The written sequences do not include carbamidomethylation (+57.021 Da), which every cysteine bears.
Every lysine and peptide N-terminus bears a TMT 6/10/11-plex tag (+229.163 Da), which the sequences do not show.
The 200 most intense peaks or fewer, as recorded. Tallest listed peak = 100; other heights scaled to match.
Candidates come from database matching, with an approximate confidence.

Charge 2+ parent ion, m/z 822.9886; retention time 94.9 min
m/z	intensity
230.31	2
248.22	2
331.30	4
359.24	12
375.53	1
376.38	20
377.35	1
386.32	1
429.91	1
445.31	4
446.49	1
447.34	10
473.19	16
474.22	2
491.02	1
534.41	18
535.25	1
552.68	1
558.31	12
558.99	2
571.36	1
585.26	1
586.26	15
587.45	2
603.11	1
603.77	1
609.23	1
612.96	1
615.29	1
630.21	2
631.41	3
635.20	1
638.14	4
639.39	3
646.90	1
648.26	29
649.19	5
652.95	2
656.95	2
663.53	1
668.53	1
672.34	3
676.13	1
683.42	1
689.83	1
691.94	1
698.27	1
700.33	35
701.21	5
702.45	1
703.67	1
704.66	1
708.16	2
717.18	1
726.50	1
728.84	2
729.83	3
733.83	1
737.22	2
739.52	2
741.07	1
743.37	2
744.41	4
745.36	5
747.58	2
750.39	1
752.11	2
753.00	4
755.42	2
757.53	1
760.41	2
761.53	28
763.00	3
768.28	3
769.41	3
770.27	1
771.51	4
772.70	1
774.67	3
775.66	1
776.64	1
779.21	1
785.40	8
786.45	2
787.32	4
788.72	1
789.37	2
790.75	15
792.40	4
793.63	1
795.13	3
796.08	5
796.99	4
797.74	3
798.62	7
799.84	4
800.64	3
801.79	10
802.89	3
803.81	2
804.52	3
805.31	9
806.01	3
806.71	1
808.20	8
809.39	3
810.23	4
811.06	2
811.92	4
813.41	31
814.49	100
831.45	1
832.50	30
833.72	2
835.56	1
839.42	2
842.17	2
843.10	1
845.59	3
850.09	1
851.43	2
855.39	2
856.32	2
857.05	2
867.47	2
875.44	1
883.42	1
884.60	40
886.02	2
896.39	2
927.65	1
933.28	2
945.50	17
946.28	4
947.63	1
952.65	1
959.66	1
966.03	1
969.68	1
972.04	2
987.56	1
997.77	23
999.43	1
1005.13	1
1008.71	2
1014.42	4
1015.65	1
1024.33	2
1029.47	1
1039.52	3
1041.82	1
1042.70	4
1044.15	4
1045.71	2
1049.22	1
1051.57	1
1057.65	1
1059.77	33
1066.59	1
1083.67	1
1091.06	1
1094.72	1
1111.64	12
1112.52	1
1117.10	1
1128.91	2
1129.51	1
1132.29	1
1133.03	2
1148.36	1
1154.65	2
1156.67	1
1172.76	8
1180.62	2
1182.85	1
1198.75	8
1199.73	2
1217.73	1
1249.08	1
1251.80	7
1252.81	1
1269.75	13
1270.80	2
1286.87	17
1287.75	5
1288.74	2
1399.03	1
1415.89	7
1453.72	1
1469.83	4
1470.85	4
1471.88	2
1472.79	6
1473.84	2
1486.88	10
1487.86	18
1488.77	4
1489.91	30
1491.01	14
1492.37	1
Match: ENLNLALNSAK
Assignment confidence: 99%
PTMs: only the fixed ones; Calculated monoisotopic mass: 1643.9612 Da; Mass error: +0.9 ppm; Matched intensity: 49%; Species: Paratrimastix pyriformis; Measured neutral mass: 1643.963 Da; Peptide ends: one end was not made by the enzyme
Peak identities: 331.30 [a(1)], 359.24 [b(1)], 376.38 [y(1)], 377.35 [y(1) isotope], 445.31 [a(2)], 447.34 [y(2)], 473.19 [b(2)], 474.22 [b(2) isotope], 534.41 [y(3)], 535.25 [y(3) isotope], 558.31 [a(3)], 586.26 [b(3)], 587.45 [b(3) isotope], 631.41 [y(4)-NH3], 648.26 [y(4)], 649.19 [y(4) isotope], 672.34 [a(4)], 700.33 [b(4)], 701.21 [b(4) isotope], 744.41 [y(5)-NH3], 761.53 [y(5)], 785.40 [a(5)], 813.41 [b(5)], 832.50 [y(6)], 884.60 [b(6)], 945.50 [y(7)], 997.77 [b(7)], 1042.70 [y(8)-NH3], 1059.77 [y(8)], 1111.64 [b(8)], 1112.52 [b(8) isotope], 1172.76 [y(9)], 1198.75 [b(9)], 1199.73 [b(9) isotope], 1251.80 [b(10)-H2O], 1252.81 [b(10)-H2O isotope], 1269.75 [b(10)], 1270.80 [b(10) isotope], 1286.87 [y(10)], 1287.75 [y(10) isotope]

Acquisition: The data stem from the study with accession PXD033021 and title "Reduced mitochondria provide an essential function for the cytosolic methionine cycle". Taxon: Paratrimastix pyriformis. The sample: material: cells; tmt channels: differential centrifugation subcellular fractions (LOPIT). Proteins were digested with trypsin. Fragmentation was carried out by CID, with Orbitrap Fusion as the instrument. Fragment tolerance: 0.5 m/z.